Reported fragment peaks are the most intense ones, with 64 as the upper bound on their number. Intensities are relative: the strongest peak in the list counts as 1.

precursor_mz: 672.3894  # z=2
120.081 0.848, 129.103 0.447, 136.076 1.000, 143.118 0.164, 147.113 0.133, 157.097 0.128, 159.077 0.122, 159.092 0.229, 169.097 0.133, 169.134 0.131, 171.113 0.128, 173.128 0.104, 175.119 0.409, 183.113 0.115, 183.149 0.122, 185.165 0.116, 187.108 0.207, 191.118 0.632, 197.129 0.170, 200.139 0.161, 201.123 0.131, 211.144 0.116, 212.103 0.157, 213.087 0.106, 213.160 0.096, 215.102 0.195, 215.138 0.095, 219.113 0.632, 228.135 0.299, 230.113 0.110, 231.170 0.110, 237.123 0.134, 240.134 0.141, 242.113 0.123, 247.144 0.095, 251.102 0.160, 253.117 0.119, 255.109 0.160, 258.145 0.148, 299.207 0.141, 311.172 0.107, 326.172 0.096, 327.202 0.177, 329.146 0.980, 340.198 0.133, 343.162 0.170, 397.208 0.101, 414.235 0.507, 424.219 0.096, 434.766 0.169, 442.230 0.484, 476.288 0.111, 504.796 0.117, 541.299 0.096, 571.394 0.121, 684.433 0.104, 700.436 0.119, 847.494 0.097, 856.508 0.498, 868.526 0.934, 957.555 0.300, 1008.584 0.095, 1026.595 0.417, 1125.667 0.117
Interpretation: AFVGTPAEVALIR
Certainty: 99%
Lower-ranked matches: -
Mods: none
Chemical formula: C62H102N16O17
Calculated monoisotopic mass: 1342.7609 Da
Explained intensity: 34%
Protein: Mitochondrial 2-oxoglutarate/malate carrier protein (Slc25a11, Q9CR62)
Protein positions: 134-146
Peptide ends: one end was not made by the enzyme
Stretches of unproven order: A1-F2, G4-T5, P6-A7, V9-I12
Fragment annotation: y1 = 175.119; y5 = 571.394; y6 = 700.436; y8 = 868.526; y8 2+ = 434.766; y10 = 1026.595; y11 = 1125.667; b2 = 219.113; y9-H2O 2+ = 476.288; y10-H2O = 1008.584; y10-H2O 2+ = 504.796; a2 = 191.118; int VGT-H2O = 240.134; int VGT = 258.145; int PAEV = 397.208; imm F = 120.081

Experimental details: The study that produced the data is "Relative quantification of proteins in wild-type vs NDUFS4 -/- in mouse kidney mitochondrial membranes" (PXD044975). Sample origin: Mus musculus. Peptides were generated by digestion with trypsin. Mass spectrometer: Q Exactive HF. Fragmentation method: HCD.